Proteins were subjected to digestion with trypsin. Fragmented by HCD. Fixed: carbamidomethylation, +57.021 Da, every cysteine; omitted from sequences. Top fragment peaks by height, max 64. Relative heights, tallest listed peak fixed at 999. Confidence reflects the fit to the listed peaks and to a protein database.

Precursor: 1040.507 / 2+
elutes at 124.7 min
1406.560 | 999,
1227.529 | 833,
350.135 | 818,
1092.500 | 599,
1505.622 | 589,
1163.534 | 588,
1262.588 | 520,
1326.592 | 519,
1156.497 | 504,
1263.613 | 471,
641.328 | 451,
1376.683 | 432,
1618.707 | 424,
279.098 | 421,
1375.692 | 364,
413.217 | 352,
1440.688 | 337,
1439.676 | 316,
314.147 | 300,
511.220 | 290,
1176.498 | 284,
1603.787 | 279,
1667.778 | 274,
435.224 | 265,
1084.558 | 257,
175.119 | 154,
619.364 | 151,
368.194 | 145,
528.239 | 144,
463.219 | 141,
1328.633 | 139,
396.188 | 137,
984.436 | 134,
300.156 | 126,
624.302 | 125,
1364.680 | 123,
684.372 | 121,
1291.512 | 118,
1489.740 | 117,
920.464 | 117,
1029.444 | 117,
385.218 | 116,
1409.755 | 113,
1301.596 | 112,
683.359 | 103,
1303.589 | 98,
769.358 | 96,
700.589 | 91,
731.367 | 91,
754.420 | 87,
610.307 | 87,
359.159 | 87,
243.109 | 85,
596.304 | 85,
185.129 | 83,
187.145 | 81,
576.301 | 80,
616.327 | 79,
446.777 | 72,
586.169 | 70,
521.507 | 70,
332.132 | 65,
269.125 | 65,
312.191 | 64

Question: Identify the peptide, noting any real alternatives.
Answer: AGANVDIIVAGDEGDTLFM(+15.99)R
Probability: 0.99

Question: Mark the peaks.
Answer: y11 at 1227.529, y10-CH4SO at 1092.500, y11-CH4SO at 1163.534, y12 at 1326.592, y10 at 1156.497, b7 at 641.328, y13-CH4SO at 1375.692, b5 at 413.217, y13 M+1 at 1440.688, y13 at 1439.676, b4 at 314.147, b6-NH3 at 511.220, y15 at 1667.778, y1 at 175.119, b6 at 528.239, b5-NH3 at 396.188, y8 at 984.436, b7-NH3 at 624.302, a5 at 385.218, y5 at 683.359, b8 at 754.420, int(GAN) at 243.109

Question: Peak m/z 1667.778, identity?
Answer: The m/z 1667.778 peak is y15, meaning the last 15 residues (DIIVAGDEGDTLFMR), charge 1+.

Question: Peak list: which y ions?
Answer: y1, y5, y8, y10, y11, y12, y13 and y15.